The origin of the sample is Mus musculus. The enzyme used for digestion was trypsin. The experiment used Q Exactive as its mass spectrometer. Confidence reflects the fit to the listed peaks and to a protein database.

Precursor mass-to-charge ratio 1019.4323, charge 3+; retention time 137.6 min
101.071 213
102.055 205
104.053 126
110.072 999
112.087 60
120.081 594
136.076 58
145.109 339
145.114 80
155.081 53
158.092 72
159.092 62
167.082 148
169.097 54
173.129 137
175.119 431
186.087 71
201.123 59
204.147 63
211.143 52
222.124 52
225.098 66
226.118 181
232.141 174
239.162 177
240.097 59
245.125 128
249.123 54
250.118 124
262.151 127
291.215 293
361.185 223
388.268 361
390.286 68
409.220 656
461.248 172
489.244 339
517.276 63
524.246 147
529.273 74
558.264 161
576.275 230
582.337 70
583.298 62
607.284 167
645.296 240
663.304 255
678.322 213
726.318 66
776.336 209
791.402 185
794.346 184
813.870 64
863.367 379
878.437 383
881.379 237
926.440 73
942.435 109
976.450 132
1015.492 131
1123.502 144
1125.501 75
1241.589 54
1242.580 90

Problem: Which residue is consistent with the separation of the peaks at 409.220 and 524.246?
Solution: Subtraction gives 115.026, which matches the residue mass of aspartate (D) (115.027).

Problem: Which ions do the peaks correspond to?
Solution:
175.119	y(1)
262.151	y(2)
409.220	y(3)
524.246	y(4)
942.435	y(8)
232.141	b(1)
361.185	b(2)
489.244	b(3)
576.275	b(4)
663.304	b(5)
794.346	b(6)
881.379	b(7)
1123.502	b(9)
158.092	y(1)-NH3
245.125	y(2)-NH3
607.284	y(5)-CH4SO
678.322	y(6)-CH4SO
791.402	y(7)-CH4SO
878.437	y(8)-CH4SO
1015.492	y(9)-CH4SO
1241.589	y(11)-CH4SO
558.264	b(4)-H2O
645.296	b(5)-H2O
776.336	b(6)-H2O
863.367	b(7)-H2O
976.450	b(8)-H2O
204.147	a(1)
461.248	a(3)
173.129	internal SI-CO
186.087	internal GQ
201.123	internal SI
225.098	internal HS
101.071	imm. Q
102.055	imm. E
104.053	imm. M
110.072	imm. H
112.087	imm. R-NH3
120.081	imm. F
145.109	tag ion

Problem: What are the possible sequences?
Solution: (itraq4)-SEQSSMSIEFGQES(ph)PEHSLAM(ox)DFSR [high, 95%]